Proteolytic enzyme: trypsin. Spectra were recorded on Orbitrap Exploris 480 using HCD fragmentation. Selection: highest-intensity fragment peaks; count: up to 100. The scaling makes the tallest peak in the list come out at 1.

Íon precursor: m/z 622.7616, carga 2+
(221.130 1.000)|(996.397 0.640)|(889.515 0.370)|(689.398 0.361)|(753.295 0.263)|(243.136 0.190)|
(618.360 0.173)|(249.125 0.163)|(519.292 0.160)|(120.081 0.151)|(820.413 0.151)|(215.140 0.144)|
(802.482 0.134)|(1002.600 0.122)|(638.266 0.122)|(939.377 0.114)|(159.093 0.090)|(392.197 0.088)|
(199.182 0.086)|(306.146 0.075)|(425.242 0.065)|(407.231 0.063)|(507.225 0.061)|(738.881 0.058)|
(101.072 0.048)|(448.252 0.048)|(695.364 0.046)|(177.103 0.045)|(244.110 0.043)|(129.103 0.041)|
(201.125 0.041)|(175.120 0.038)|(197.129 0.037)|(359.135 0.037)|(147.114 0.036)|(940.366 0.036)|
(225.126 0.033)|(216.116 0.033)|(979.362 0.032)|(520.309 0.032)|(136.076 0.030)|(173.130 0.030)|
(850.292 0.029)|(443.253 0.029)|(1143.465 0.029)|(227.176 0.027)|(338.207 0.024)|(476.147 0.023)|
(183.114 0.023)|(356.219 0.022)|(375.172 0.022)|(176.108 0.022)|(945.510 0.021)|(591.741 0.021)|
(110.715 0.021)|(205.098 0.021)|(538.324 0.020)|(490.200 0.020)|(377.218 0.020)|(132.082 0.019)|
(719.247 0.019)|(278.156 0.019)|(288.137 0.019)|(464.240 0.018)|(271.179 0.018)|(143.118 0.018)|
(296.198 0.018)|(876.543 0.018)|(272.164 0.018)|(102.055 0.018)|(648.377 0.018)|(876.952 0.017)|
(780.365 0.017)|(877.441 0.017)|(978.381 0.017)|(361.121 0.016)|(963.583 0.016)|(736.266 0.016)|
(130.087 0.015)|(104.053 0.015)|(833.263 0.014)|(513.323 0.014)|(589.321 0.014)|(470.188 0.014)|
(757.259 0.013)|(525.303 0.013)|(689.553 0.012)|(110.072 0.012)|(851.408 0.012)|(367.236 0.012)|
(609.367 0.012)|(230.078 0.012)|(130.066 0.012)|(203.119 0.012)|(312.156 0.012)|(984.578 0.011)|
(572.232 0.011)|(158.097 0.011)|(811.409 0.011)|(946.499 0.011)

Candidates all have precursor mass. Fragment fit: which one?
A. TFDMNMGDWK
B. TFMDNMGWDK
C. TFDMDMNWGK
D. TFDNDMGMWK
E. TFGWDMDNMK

TFGWDMDNMK, candidate E. b and y ions matched to peaks: 5 for A, 5 for B, 5 for C, 6 for D and 13 for E.

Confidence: 99%
Annotated peaks: 104.053: immonium M, 120.081: immonium F, 129.103: y(1)-H2O, 130.087: y(1)-NH3, 147.114: y(1), 159.093: immonium W, 177.103: internal-FG-CO, 205.098: internal-FG, 216.116: internal-GW-CO, 221.130: a(2), 230.078: internal-DN, 244.110: internal-GW, 249.125: b(2), 278.156: y(2), 288.137: b(3)-H2O, 306.146: b(3), 359.135: internal-GWD, 361.121: internal-MDN, 375.172: y(3)-NH3, 392.197: y(3), 470.188: y(7)²⁺, 476.147: internal-DMDN, 490.200: y(4)-NH3, 507.225: y(4), 572.232: y(9)²⁺, 638.266: y(5), 736.266: y(6)-NH3, 753.295: y(6), 939.377: y(7), 978.381: y(8)-H2O, 979.362: y(8)-NH3, 996.397: y(8), 1143.465: y(9)
Probably mixed in: ELISLAVAATTR [z=2] - 175.120: y(1), 243.136: b(2), 356.219: b(3), 377.218: y(3), 443.253: b(4), 448.252: y(4), 519.292: y(5), 618.360: y(6), 689.398: y(7), 802.482: y(8), 889.515: y(9), 1002.600: y(10)